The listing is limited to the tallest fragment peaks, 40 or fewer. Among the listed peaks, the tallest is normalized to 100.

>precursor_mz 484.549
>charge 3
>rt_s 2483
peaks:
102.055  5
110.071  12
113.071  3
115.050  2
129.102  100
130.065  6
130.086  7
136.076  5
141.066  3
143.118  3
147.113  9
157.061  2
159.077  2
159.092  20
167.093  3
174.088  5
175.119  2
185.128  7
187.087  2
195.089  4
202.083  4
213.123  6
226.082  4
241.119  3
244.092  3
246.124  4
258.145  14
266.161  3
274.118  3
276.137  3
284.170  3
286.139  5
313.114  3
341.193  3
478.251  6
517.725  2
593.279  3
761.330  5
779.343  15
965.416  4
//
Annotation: y1 (147.113), y2 (284.170), y3 (341.193), y4 (478.251), y5 (593.279), y7 (779.343), y8 (965.416), b2 (286.139), y1-NH3 (130.086), y2-H2O (266.161), y7-H2O (761.330), y9-H2O^2 (517.725), a1 (129.102), a2 (258.145), int. HG-CO (167.093), int. NS-CO (174.088), int. HG (195.089), int. NS (202.083), int. EN-H2O (226.082), int. EN (244.092), int. SW-CO (246.124), int. SW (274.118), immonium E (102.055), immonium H (110.071), immonium W (159.092)
Ranked matches:
  (cam)-VENSWGEDHGHK - 0.70
  anything else - 0.30

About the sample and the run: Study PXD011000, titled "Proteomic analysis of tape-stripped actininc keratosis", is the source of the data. Sample species: Homo sapiens. Conditions of this sample: material: skin stratum corneum (tape strip); clinical group: normal skin. Digestion protease: trypsin. The instrument was Q Exactive, and the fragmentation method was HCD.